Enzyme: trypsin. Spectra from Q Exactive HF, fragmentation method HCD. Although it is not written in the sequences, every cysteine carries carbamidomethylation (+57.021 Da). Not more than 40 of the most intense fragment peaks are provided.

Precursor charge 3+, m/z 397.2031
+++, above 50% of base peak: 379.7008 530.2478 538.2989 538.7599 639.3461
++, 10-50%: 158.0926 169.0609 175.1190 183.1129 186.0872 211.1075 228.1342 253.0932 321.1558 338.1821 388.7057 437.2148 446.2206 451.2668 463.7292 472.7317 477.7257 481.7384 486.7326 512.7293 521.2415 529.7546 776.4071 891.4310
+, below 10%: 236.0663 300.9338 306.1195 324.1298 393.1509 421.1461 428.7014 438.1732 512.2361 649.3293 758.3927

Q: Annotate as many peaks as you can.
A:
- y1 +R, 175.1190
- y2 +Y, 338.1821
- y3 +I, 451.2668
- y4 +S, 538.2989
- y5 +T, 639.3461
- y6 +H, 776.4071
- y6^2, 388.7057
- y7 +D, 891.4310
- y7^2, 446.2206
- y8^2 +A, 481.7384
- y9^2 +N, 538.7599
- b2 +LN, 228.1342
- y1-NH3, 158.0926
- y2-NH3, 321.1558
- y6-H2O, 758.3927
- y6-H2O^2, 379.7008
- y7-H2O^2, 437.2148
- y8-H2O^2, 472.7317
- y9-H2O^2, 529.7546
- y9-NH3^2, 530.2478
- b2-NH3, 211.1075
- int. NA, 186.0872
- int. DH, 253.0932
- int. ADH, 324.1298
- int. NADH, 438.1732

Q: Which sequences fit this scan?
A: LNADHTSIYR
Confidence: confident, 99%

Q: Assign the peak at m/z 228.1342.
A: The peak at m/z 228.1342 is assigned to b2, which represents the first 2 residues (LN), charge 1+.